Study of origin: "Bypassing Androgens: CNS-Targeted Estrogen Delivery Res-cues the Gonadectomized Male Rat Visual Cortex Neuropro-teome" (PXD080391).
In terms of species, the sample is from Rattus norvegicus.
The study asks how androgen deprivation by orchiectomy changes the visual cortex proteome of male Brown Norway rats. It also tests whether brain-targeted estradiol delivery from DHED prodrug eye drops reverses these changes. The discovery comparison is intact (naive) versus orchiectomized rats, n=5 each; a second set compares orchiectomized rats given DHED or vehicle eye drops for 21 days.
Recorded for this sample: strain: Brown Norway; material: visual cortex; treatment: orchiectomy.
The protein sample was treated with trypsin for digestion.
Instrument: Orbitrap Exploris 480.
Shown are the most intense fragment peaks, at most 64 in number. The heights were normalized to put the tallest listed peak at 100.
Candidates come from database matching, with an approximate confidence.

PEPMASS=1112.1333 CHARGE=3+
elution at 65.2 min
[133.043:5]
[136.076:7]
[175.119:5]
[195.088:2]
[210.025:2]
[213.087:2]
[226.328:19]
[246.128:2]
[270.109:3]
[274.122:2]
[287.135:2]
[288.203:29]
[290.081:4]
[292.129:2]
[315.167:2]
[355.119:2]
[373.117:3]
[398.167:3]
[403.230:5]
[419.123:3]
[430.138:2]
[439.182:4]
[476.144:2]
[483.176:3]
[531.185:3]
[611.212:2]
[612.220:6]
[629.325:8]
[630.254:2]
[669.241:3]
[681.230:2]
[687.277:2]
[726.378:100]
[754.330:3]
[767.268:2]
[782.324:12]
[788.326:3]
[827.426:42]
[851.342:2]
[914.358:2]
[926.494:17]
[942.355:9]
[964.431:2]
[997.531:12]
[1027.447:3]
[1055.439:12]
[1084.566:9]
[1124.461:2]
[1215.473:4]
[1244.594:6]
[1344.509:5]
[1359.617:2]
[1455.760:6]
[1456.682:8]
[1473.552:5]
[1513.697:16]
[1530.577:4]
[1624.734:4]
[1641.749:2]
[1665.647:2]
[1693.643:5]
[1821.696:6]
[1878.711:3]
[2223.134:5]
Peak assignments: 175.12 [y1] | 288.20 [y2] | 403.23 [y3] | 629.33 [y5] | 315.17 [y5^2] | 726.38 [y6] | 827.43 [y7] | 926.49 [y8] | 997.53 [y9] | 1084.57 [y10] | 1244.59 [y11] | 1359.62 [y12] | 1456.68 [y13] | 1513.70 [y14] | 1641.75 [y15] | 195.09 [b2] | 355.12 [b3] | 483.18 [b4] | 612.22 [b5] | 669.24 [b6] | 782.32 [b7] | 942.36 [b8] | 1055.44 [b9] | 1215.47 [b10] | 1344.51 [b11] | 1473.55 [b12] | 1530.58 [b13] | 1693.64 [b14] | 1821.70 [b15] | 1878.71 [b16] | 1624.73 [y15-NH3] | 754.33 [a7] | 914.36 [a8] | 1027.45 [a9] | 1665.65 [a14] | 213.09 [internal PD] | 246.13 [internal LC(cam)-CO] | 270.11 [internal GPD] | 274.12 [internal LC(cam)] | 290.08 [internal C(cam)E] | 292.13 [internal YQ] | 373.12 [internal PDC(cam)] | 398.17 [internal QGPD] | 419.12 [internal C(cam)EE] | 430.14 [internal GPDC(cam)] | 439.18 [internal PPED] | 476.14 [internal C(cam)EEG] | 531.19 [internal PDC(cam)SA] | 630.25 [internal PDC(cam)SAV] | 133.04 [immonium C(cam)] | 136.08 [immonium Y]
Best candidate: GHC(cam)QEGLC(cam)IC(cam)EEGYQGPDC(cam)SAVTPPEDLR (prob. 99%)
PTMs: carbamidomethylation on C3, carbamidomethylation on C8, carbamidomethylation on C10 and carbamidomethylation on C19; Chemical formula: C135H208N40O51S4; Mass error: -0.4 ppm; Share of listed intensity explained: 89%; Bonds covered: 26 of 28; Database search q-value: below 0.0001; Source protein: Tenascin-R (Tnr, Q05546); Protein's organism: Rattus norvegicus; Observed mass: 3333.378 Da